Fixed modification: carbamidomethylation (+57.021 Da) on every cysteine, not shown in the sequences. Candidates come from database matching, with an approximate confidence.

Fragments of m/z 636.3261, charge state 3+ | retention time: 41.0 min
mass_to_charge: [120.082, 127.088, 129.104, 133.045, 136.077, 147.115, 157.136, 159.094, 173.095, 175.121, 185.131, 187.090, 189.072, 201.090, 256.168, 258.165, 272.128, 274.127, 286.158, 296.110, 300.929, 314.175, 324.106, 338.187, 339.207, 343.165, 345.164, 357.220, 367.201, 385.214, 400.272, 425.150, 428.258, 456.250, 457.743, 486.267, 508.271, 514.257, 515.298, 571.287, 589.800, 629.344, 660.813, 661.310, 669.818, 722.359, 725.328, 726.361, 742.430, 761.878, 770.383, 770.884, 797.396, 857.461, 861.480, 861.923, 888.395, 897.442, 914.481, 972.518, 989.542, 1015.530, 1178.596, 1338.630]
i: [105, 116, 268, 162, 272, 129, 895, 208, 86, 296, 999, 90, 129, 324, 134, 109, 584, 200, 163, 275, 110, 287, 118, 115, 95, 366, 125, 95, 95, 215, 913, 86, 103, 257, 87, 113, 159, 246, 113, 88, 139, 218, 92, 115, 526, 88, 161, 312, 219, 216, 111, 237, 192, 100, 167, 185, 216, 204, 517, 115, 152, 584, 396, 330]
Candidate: IAEAAICYTGDINDPKR
Chance of being right: 99%
Calculated monoisotopic mass: 1905.9255 Da | Error: +16.2 ppm | Cleavages seen: 15 of 16 | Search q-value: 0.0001 | Protein match: Pyruvate carboxylase (RAK27_16805, A0AAW9K6R5) | Position in protein: 665-681 | Order not fixed by the main ion series: P15-K16
Marked peaks:
185.131 b(2)
400.272 y(3)
157.136 a(2)
1015.530 y(9)
272.128 internal-AEA
669.818 y(11)²⁺
914.481 y(8)
1178.596 y(10)
343.165 internal-DIN
1338.630 y(11)
201.090 internal-AE
726.361 y(12)²⁺
175.121 y(1)
314.175 b(3)
296.110 internal-CY-CO
136.077 imm. Y
456.250 b(5)
742.430 y(6)
629.344 y(5)
761.878 y(13)²⁺
385.214 b(4)
897.442 y(16)²⁺
274.127 internal-IC
797.396 y(14)²⁺
861.923 y(15)²⁺
133.045 imm. C(cam)
508.271 y(9)²⁺
589.800 y(10)²⁺
256.168 internal-AAI
345.164 internal-AIC
324.106 internal-CY
661.310 y(11)-NH3²⁺
515.298 y(4)
428.258 a(5)
857.461 y(7)
357.220 a(4)
367.201 b(4)-H2O
660.813 y(11)-H2O²⁺
457.743 y(8)²⁺
173.095 internal-AE-CO

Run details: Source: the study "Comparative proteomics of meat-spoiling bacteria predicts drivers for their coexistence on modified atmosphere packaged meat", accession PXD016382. The sample: material: bacterial cells; medium: meat simulation medium; time: exponential growth phase. The digesting enzyme was trypsin. MS instrument: Q Exactive HF-X | fragmentation: HCD.